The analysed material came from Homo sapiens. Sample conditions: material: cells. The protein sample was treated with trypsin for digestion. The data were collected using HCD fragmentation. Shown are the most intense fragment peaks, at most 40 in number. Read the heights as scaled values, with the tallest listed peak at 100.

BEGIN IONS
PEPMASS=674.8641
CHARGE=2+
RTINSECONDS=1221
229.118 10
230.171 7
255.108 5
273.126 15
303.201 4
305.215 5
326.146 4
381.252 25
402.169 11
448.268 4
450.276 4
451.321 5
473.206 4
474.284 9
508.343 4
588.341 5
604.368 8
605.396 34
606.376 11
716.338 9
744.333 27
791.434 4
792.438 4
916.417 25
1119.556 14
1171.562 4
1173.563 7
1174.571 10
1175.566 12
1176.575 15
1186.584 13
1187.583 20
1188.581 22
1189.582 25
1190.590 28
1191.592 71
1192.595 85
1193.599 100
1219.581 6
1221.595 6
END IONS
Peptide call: [Acetyl]-MVEADRPGK[TMTpro] (prob. 0.99)
Precursor error: -0.4 ppm
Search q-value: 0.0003
Measured neutral mass: 1347.714 Da
Fragment matches:
451.321 → y1+
508.343 → y2+
605.396 → y3+
381.252 → y4++
474.284 → y6++
588.341 → y8++
273.126 → b2+
402.169 → b3+
473.206 → b4+
744.333 → b6+
716.338 → a6+
305.215 → cleaved tag